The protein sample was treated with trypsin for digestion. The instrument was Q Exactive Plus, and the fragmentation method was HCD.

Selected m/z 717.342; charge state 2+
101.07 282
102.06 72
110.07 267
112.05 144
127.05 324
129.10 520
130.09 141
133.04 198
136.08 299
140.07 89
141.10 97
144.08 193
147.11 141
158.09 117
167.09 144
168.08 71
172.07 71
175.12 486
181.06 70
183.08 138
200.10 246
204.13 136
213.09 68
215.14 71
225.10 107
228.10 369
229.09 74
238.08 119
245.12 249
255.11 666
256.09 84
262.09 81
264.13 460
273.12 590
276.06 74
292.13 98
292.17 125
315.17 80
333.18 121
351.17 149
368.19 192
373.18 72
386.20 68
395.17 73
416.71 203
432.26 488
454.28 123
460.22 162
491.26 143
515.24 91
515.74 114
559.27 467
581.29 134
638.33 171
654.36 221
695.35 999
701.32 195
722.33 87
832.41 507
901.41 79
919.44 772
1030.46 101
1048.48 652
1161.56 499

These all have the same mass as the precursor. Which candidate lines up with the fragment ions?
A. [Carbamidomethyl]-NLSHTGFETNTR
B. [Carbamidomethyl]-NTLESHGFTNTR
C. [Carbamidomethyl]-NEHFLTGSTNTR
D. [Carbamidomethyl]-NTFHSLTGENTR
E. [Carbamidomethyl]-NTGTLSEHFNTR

Candidate B: [Carbamidomethyl]-NTLESHGFTNTR. Matching b and y ions: 3 for A, 15 for B, 3 for C, 5 for D and 5 for E.

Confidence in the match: 0.90
Labelled peaks:
695.35	y6
919.44	y8
255.11	b2-H2O
1048.48	y9
273.12	b2
832.41	y7
1161.56	y10
175.12	y1
110.07	immonium H
245.12	a2
416.71	y7²⁺
144.08	a1
368.19	b3-H2O
638.33	y5
460.22	y8²⁺
491.26	y4
581.29	y10²⁺
158.09	y1-NH3
515.74	y9-H2O²⁺
225.10	int. SH
515.24	b4
256.09	b2-NH3
373.18	y3-NH3
102.06	immonium E
172.07	b1
215.14	int. TL
386.20	b3